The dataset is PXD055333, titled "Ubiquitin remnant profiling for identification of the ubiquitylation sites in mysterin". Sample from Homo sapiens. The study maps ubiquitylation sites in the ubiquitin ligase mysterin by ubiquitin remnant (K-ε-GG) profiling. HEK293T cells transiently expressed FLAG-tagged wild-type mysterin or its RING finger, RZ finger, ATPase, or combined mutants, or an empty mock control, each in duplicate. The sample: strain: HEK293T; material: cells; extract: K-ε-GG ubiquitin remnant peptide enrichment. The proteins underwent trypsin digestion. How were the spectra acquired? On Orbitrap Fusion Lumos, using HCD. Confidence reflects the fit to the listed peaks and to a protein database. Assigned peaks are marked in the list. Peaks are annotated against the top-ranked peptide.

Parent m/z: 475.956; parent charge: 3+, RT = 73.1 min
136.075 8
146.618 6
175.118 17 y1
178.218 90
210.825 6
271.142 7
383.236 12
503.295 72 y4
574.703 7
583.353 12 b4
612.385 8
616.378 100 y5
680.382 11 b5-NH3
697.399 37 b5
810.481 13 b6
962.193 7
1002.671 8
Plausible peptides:
1. VK[GG]LQNILSQLR [99%]
Calculated mass: 1424.8463 Da; Matched intensity: 62%; Cleavages seen: 5 of 10; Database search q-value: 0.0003; Source protein: Chromodomain-helicase-DNA-binding protein 1-like (CHD1L, Q86WJ1); Measured neutral mass: 1424.846 Da